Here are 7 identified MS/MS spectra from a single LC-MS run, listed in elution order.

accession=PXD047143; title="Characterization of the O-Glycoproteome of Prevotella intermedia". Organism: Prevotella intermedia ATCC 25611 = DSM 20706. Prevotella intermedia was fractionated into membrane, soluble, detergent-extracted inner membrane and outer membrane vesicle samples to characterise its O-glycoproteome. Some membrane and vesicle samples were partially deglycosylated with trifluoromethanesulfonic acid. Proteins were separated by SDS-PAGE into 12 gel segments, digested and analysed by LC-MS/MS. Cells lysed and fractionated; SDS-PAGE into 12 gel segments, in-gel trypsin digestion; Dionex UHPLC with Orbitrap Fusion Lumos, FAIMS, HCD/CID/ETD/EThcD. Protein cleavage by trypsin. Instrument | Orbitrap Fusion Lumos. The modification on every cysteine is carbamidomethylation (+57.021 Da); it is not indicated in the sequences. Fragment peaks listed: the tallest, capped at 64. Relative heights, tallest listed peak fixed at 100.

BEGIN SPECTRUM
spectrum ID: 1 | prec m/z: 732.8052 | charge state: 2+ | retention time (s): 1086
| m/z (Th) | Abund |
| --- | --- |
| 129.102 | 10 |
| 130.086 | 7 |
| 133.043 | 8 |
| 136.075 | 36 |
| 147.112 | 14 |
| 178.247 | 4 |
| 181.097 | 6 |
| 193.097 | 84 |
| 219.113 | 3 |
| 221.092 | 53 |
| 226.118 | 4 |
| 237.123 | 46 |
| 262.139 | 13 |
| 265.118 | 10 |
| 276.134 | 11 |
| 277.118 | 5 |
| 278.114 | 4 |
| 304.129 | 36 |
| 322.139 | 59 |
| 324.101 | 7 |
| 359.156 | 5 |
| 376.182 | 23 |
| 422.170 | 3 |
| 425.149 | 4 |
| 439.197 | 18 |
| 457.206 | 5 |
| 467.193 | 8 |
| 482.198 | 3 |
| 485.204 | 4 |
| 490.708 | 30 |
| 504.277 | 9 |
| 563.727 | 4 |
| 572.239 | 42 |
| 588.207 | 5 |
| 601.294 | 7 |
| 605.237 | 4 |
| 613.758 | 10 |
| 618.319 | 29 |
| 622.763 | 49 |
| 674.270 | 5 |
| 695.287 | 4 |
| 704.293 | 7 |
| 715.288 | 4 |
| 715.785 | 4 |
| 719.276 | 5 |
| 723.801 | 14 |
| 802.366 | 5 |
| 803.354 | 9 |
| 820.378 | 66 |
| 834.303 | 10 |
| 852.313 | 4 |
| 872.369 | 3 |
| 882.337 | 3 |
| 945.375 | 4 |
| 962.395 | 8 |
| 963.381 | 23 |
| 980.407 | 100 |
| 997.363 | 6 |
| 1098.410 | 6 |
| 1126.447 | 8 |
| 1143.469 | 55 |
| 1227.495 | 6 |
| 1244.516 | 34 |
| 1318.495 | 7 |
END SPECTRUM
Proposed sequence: GYTYCSDNKNDK
Confidence: almost certain, 99%
Mods: only the fixed ones
Elemental formula: C60H89N17O24S
Ions assigned: 129.102 y1-H2O, 130.086 y1-NH3, 133.043 immonium C(cam), 136.075 immonium Y, 147.112 y1, 193.097 a2, 221.092 b2, 237.123 internal-YT-CO, 262.139 y2, 265.118 internal-YT, 304.129 b3-H2O, 322.139 b3, 324.101 internal-YC, 359.156 y3-NH3, 376.182 y3, 425.149 internal-TYC, 457.206 a4, 467.193 b4-H2O, 482.198 y8-NH3²⁺, 485.204 b4, 490.708 y8²⁺, 504.277 y4, 563.727 y9-NH3²⁺, 572.239 y9²⁺, 588.207 internal-YTYC, 601.294 y5-NH3, 613.758 y10-H2O²⁺, 618.319 y5, 622.763 y10²⁺, 695.287 y11-H2O²⁺, 704.293 y11²⁺, 723.801 prec-H2O²⁺, 802.366 y7-H2O, 803.354 y7-NH3, 820.378 y7, 962.395 y8-H2O, 963.381 y8-NH3, 980.407 y8, 1126.447 y9-NH3, 1143.469 y9, 1227.495 y10-NH3, 1244.516 y10, 1318.495 b11

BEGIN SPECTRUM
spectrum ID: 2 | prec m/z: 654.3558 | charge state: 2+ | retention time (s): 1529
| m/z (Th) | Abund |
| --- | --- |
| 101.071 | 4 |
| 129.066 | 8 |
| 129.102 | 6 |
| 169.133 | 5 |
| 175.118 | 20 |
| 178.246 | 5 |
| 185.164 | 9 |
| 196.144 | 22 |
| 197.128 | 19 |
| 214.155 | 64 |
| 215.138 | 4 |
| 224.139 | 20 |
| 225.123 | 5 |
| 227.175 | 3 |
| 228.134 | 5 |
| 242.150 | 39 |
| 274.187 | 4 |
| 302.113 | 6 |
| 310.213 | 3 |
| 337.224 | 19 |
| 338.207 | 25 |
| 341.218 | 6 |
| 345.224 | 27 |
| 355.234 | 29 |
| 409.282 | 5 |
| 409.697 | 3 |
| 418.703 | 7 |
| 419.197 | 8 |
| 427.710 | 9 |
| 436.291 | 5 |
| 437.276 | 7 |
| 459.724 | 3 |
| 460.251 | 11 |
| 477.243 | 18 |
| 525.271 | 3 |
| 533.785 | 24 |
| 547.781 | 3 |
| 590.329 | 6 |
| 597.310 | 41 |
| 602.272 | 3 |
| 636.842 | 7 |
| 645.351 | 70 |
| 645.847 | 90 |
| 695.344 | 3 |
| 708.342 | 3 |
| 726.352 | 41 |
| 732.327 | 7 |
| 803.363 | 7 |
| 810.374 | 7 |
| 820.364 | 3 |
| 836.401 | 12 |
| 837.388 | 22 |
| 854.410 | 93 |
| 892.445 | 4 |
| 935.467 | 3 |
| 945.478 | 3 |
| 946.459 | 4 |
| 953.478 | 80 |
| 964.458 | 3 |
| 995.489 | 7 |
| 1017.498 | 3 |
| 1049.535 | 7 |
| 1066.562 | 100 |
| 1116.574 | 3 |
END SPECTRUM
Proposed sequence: QILVQEHDAVR
Confidence: almost certain, 99%
Mods: none
Elemental formula: C56H94N18O18
Ions assigned: 101.071 a1, 175.118 y1, 214.155 a2, 224.139 b2-H2O, 225.123 b2-NH3, 227.175 internal-IL, 228.134 internal-VQ, 242.150 b2, 274.187 y2, 337.224 b3-H2O, 338.207 b3-NH3, 341.218 internal-LVQ, 345.224 y3, 355.234 b3, 418.703 y7-H2O²⁺, 419.197 y7-NH3²⁺, 427.710 y7²⁺, 436.291 b4-H2O, 437.276 b4-NH3, 460.251 y4, 477.243 y8²⁺, 525.271 y9-NH3²⁺, 533.785 y9²⁺, 590.329 y10²⁺, 597.310 y5, 645.351 prec-H2O²⁺, 645.847 prec-NH3²⁺, 708.342 y6-H2O, 726.352 y6, 836.401 y7-H2O, 837.388 y7-NH3, 854.410 y7, 935.467 y8-H2O, 945.478 b8-H2O, 946.459 b8-NH3, 953.478 y8, 1017.498 b9-NH3, 1049.535 y9-NH3, 1066.562 y9, 1116.574 b10-NH3

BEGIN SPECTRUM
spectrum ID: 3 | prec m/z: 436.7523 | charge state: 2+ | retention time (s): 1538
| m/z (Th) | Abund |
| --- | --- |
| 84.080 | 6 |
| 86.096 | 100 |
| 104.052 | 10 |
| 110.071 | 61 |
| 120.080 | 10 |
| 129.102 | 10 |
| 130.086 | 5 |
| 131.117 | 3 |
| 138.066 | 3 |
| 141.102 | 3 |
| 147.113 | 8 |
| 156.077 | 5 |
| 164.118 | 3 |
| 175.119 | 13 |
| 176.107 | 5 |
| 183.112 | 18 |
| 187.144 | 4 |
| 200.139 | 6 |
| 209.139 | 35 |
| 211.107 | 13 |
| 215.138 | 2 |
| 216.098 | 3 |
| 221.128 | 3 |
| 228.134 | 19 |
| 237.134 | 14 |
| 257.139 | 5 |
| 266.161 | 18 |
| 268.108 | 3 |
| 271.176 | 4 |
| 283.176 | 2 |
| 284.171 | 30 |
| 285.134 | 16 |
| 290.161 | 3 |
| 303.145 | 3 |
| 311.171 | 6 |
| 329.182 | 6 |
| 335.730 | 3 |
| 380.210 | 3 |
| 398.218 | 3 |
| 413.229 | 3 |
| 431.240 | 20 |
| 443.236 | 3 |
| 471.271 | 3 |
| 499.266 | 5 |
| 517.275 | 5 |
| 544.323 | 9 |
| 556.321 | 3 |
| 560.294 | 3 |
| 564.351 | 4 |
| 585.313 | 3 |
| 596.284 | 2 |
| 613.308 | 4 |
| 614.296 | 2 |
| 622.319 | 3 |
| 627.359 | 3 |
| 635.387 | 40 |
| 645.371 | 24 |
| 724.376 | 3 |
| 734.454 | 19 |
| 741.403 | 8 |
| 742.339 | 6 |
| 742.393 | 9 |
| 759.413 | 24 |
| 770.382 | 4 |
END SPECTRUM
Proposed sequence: LNTLFHK
Confidence: almost certain, 99%
Mods: none
Elemental formula: C41H65N11O10
Ions assigned: 84.080 immonium K-NH3, 86.096 immonium L/I, 110.071 immonium H, 120.080 immonium F, 129.102 y1-H2O, 130.086 y1-NH3, 147.113 y1, 187.144 internal-TL-CO, 200.139 a2, 211.107 b2-NH3, 215.138 internal-TL, 216.098 internal-NT, 228.134 b2, 257.139 internal-FH-CO, 266.161 y2-H2O, 284.171 y2, 285.134 internal-FH, 311.171 b3-H2O, 329.182 b3, 380.210 y6²⁺, 398.218 internal-LFH, 413.229 y3-H2O, 431.240 y3, 499.266 internal-TLFH, 544.323 y4, 627.359 y5-H2O, 645.371 y5, 741.403 y6-H2O, 742.393 y6-NH3, 759.413 y6

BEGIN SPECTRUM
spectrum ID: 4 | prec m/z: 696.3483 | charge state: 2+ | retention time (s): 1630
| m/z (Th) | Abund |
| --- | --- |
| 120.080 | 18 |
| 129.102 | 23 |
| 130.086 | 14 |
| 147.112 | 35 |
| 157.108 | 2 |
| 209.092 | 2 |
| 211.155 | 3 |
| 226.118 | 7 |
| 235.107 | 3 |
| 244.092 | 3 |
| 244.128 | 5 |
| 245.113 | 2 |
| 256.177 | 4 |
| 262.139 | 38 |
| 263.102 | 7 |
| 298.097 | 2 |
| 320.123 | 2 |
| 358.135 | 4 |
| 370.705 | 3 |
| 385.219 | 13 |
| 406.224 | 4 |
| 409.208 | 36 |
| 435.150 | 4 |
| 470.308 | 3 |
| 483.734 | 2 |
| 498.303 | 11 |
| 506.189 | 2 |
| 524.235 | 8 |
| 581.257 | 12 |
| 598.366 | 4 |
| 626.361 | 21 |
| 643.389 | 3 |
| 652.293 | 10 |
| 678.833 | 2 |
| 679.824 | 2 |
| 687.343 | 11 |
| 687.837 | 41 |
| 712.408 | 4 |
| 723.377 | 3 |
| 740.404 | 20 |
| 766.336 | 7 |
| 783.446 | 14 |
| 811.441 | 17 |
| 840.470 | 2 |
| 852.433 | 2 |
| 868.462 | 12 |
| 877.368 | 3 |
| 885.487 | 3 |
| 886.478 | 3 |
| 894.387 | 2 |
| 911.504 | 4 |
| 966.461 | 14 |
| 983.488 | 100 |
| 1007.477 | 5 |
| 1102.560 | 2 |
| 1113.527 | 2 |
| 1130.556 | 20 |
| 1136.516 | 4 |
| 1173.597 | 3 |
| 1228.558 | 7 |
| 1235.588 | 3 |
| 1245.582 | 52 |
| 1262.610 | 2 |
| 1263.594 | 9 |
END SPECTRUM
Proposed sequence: RVELQNAGDFDK
Confidence: almost certain, 99%
Mods: none
Elemental formula: C59H94N18O21
Ions assigned: 120.080 immonium F, 129.102 y1-H2O, 130.086 y1-NH3, 147.112 y1, 235.107 internal-DF-CO, 244.092 internal-AGD, 244.128 y2-H2O, 245.113 y2-NH3, 256.177 b2, 262.139 y2, 263.102 internal-DF, 320.123 internal-GDF, 358.135 internal-NAGD, 370.705 b6²⁺, 385.219 b3, 406.224 b7²⁺, 409.208 y3, 435.150 internal-GDFD, 470.308 a4, 483.734 b9-NH3²⁺, 498.303 b4, 524.235 y4, 581.257 y5, 598.366 a5, 626.361 b5, 652.293 y6, 687.343 prec-H2O²⁺, 687.837 prec-NH3²⁺, 712.408 a6, 723.377 b6-NH3, 740.404 b6, 766.336 y7, 783.446 a7, 811.441 b7, 840.470 a8, 868.462 b8, 877.368 y8-NH3, 894.387 y8, 966.461 b9-NH3, 983.488 b9, 1007.477 y9, 1102.560 a10, 1113.527 b10-NH3, 1130.556 b10, 1136.516 y10, 1228.558 b11-NH3, 1235.588 y11, 1245.582 b11

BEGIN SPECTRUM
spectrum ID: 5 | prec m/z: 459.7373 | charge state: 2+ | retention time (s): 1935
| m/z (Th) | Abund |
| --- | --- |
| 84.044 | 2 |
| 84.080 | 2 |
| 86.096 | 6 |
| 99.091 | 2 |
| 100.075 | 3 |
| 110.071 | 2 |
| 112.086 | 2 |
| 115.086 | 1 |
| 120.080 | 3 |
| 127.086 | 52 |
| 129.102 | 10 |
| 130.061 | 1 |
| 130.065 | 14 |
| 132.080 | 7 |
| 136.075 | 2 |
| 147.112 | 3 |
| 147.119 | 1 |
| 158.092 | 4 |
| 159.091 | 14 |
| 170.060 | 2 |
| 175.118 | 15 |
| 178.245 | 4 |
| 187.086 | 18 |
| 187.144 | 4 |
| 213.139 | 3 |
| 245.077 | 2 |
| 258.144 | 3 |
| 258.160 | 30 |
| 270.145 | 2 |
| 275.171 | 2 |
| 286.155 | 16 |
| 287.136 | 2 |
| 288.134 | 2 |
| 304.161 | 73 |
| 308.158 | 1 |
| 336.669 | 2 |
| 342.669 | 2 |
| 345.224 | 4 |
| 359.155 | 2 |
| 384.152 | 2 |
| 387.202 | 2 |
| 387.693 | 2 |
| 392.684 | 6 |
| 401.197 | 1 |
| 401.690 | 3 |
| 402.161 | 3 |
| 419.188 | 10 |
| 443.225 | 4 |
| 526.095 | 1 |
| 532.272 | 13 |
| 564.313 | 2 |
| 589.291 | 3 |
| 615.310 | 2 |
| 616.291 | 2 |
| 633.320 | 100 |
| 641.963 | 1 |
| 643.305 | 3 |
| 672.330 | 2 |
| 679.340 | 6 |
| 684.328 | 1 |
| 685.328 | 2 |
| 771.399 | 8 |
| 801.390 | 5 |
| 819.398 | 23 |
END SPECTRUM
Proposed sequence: VWTIDER
Confidence: almost certain, 99%
Mods: none
Elemental formula: C41H63N11O13
Ions assigned: 84.044 immonium E-H2O, 86.096 immonium L/I, 112.086 immonium R-NH3, 158.092 y1-NH3, 159.091 immonium W, 175.118 y1, 245.077 internal-DE, 258.160 a2, 286.155 b2, 287.136 y2-NH3, 288.134 internal-WT, 304.161 y2, 308.158 y5-H2O²⁺, 387.202 b3, 401.197 y6-H2O²⁺, 401.690 y6-NH3²⁺, 402.161 y3-NH3, 419.188 y3, 532.272 y4, 615.310 b5, 616.291 y5-NH3, 633.320 y5, 801.390 y6-H2O, 819.398 y6

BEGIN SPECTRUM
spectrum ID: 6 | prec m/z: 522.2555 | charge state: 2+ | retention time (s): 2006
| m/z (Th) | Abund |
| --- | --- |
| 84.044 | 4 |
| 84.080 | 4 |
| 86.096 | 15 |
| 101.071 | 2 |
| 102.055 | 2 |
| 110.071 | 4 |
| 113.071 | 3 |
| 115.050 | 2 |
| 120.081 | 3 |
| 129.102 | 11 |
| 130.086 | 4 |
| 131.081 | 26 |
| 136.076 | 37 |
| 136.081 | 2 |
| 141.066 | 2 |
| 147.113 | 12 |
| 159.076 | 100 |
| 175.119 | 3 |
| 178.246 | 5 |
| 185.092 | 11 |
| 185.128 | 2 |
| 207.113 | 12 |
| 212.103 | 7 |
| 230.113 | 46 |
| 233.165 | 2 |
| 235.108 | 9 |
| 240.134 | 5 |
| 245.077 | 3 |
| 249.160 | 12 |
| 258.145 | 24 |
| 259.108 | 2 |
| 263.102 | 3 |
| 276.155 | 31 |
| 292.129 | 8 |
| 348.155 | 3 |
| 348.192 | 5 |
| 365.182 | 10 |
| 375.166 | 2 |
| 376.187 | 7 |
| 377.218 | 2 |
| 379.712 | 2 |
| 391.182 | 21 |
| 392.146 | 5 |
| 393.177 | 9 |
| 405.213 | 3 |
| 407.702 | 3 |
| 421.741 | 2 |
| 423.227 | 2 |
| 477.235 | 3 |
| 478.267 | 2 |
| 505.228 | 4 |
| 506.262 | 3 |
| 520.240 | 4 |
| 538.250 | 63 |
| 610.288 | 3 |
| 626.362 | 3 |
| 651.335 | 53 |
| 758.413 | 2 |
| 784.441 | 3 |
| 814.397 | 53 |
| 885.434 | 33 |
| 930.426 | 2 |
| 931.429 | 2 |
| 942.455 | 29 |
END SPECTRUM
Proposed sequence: TGAYIFDEK
Confidence: almost certain, 99%
Mods: none
Elemental formula: C48H70N10O16
Ions assigned: 84.044 immonium E-H2O, 84.080 immonium K-NH3, 86.096 immonium L/I, 102.055 immonium E, 120.081 immonium F, 129.102 y1-H2O, 130.086 y1-NH3, 131.081 a2, 136.076 immonium Y, 141.066 b2-H2O, 147.113 y1, 159.076 b2, 207.113 internal-AY-CO, 212.103 b3-H2O, 230.113 b3, 235.108 internal-AY, 245.077 internal-DE, 258.145 y2-H2O, 263.102 internal-FD, 276.155 y2, 292.129 internal-GAY, 348.192 internal-AYI, 365.182 a4, 375.166 b4-H2O, 376.187 internal-IFD, 391.182 y3, 392.146 internal-FDE, 393.177 b4, 405.213 internal-GAYI, 407.702 y6²⁺, 478.267 a5, 505.228 internal-IFDE, 506.262 b5, 520.240 y4-H2O, 538.250 y4, 651.335 y5, 814.397 y6, 885.434 y7, 942.455 y8

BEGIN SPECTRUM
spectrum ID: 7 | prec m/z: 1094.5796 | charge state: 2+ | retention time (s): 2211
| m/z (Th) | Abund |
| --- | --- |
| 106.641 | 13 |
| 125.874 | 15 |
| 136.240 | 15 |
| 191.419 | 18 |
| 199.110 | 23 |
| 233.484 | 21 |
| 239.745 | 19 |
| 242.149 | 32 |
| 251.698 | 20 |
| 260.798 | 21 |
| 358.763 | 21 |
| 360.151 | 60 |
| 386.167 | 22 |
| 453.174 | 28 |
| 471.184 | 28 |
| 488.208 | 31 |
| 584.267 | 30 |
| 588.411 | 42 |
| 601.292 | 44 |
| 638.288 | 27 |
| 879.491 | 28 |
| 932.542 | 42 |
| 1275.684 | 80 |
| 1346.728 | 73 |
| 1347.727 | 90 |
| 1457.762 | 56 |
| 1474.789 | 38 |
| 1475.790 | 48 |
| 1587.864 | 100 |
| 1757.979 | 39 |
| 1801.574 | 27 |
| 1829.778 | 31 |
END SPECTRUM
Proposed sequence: SSNAAGILQASQQTQDSLLKK
Confidence: highly likely, 90%
Mods: none
Elemental formula: C91H158N28O34
Ions assigned: 242.149 internal-LQ, 360.151 b4, 471.184 b6-NH3, 488.208 b6, 584.267 b7-NH3, 588.411 y5, 601.292 b7, 879.491 y16²⁺, 932.542 y8, 1275.684 y11, 1346.728 y12, 1347.727 y12 isotope, 1457.762 y13-NH3, 1474.789 y13, 1475.790 y13 isotope, 1587.864 y14, 1757.979 y16